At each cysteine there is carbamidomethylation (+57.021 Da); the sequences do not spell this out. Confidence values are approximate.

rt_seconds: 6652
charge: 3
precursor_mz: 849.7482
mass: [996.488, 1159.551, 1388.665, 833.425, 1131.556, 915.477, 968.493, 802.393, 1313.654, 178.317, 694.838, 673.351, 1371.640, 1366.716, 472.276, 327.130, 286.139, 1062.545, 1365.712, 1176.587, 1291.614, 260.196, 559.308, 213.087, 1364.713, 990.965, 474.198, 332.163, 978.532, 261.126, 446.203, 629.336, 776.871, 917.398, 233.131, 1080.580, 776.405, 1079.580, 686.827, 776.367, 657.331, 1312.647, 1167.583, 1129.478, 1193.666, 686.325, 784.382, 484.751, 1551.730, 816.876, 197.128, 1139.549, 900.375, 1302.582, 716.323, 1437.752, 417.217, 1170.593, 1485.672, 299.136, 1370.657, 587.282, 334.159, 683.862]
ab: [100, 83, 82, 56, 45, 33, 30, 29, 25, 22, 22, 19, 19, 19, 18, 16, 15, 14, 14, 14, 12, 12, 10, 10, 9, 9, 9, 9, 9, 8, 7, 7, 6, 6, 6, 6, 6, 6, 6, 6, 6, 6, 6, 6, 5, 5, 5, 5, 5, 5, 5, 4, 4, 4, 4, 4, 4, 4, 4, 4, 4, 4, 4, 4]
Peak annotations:
996.488 → b9
1159.551 → b10
1388.665 → y12
833.425 → b8
1131.556 → a10
915.477 → y8
968.493 → a9
802.393 → y7
694.838 → y12^2+
673.351 → y6
1371.640 → b12
472.276 → y4
327.130 → internal PDN
1062.545 → y9
1176.587 → y10
1291.614 → y11
260.196 → y2
559.308 → y5
213.087 → internal PD
474.198 → internal PDNF
629.336 → b6
776.871 → y13^2+ M+1
776.405 → b7
686.827 → b12^2+ M+1
776.367 → y13^2+
686.325 → b12^2+
784.382 → y7-H2O
1551.730 → y13
816.876 → b14^2+
716.323 → internal PDNFLE
417.217 → b8^2+
1485.672 → b13
299.136 → internal NSP
1370.657 → y12-H2O
587.282 → internal PDNFL
Assignment: RQGVTSFGYYPDNFLENSPDLK
Confidence in the match: high
Mods: none
Chemical formula: C115H167N29O37
Error: +5.9 ppm
Intensity explained: 75%
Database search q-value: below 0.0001
Neutral mass: 2546.223 Da

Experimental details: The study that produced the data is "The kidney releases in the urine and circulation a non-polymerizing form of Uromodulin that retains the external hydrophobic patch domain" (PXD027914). Sample details: organism: Homo sapiens; method: Orbitrap Fusion Lumos, trypsin digest, EThcD. The protein sample was treated with trypsin for digestion. Frag. method: HCD.